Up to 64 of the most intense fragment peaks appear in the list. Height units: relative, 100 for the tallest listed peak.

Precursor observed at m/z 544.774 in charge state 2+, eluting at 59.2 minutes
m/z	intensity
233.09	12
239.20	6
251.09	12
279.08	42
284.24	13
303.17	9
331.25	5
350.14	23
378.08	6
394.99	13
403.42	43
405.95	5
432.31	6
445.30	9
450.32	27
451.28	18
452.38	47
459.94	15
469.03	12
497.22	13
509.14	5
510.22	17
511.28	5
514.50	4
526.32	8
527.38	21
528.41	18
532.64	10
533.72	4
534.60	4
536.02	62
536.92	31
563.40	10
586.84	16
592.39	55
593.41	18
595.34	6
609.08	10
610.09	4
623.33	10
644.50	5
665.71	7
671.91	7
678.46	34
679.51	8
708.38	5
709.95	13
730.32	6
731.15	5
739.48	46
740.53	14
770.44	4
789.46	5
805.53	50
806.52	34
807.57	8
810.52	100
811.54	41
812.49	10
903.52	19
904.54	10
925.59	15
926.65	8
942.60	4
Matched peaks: {"y3 +ALK": 331.25, "y4 +N": 445.30, "y5 +F": 592.39, "y6 +F": 739.48, "y7 +A": 810.52, "y7 2+": 405.95, "y8 +D": 925.59, "b2 +YD": 279.08, "b3 +A": 350.14, "b4 +F": 497.22, "b8": 942.60, "a2": 251.09, "a6": 730.32, "precursor-H2O 2+": 536.02, "y5 isotope": 593.41, "y6 isotope": 740.53, "y7 isotope": 811.54, "y8 isotope": 926.65}
Candidate: YDAFFNALK, probability 99%
Modifications: none | Bonds covered: 7 of 8 | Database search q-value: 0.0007 | Protein match: Metal-dependent carboxypeptidase (SAMN02745229_03509, A0A1M6DD44) | Location: 169-177 | Measured neutral mass: 1087.533 Da | Order taken from the database: A7-L8

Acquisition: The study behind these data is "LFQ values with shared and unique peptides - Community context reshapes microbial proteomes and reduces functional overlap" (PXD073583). Sample conditions: medium: YCFA medium. Protease for the digest: trypsin. Fragment ions were generated by CID. Low-resolution MS/MS; allow 0.5 m/z on fragment masses.